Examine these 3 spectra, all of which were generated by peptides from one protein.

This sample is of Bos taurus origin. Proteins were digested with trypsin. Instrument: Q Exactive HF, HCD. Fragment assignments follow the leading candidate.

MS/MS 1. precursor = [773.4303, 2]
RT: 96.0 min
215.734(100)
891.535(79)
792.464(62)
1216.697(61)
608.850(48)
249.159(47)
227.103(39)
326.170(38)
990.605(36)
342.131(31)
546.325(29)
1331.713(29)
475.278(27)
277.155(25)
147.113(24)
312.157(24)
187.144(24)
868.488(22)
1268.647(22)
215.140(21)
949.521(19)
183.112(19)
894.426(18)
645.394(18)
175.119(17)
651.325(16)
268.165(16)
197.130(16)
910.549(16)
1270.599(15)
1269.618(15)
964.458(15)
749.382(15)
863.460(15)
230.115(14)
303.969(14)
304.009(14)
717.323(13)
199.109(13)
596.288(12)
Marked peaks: {"y1": 147.113, "y5": 546.325, "y6": 645.394, "y7": 792.464, "y8": 891.535, "y9": 990.605, "y11": 1216.697, "y11^2+": 608.850, "y12": 1331.713, "b2": 215.140, "b2-H2O": 197.130, "b3-H2O": 312.157, "a2": 187.144, "int PE-CO": 199.109, "int PE": 227.103, "int PEV": 326.170, "int DPE": 342.131}
Match: ITDPEVVFVANLTK, secure

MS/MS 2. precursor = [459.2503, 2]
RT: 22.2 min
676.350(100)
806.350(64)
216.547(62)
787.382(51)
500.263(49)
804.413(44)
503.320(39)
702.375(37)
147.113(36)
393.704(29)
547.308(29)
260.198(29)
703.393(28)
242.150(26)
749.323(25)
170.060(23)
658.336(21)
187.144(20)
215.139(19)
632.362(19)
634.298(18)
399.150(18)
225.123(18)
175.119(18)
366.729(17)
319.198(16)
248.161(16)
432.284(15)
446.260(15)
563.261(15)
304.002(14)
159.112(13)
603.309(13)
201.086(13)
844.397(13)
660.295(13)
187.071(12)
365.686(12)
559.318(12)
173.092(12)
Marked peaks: {"y1": 147.113, "y2": 260.198, "y4": 446.260, "y5": 547.308, "y6": 676.350, "y7": 804.413, "b2": 242.150, "y6-H2O": 658.336, "y7-NH3": 787.382, "y7-H2O^2+": 393.704, "b2-NH3": 225.123}
Match: IQETGEIK, secure

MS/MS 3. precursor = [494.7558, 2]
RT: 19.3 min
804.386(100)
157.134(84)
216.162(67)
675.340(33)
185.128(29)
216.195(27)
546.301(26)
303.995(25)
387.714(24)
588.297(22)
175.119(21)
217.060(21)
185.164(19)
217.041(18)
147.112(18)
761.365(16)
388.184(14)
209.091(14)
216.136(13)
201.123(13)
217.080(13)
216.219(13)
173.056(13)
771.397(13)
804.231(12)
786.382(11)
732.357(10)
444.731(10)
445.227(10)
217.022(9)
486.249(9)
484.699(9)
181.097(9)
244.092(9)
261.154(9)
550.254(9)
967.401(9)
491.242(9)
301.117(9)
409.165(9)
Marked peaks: {"y1": 175.119, "y5": 546.301, "y6": 675.340, "y7": 804.386, "b2": 185.128, "y7-H2O": 786.382, "a2": 157.134, "parent-NH3^2+": 486.249}
Match: AIEEGQSVR, secure

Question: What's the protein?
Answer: Vacuolar protein sorting 13 homolog C (VPS13C, E1BPX1).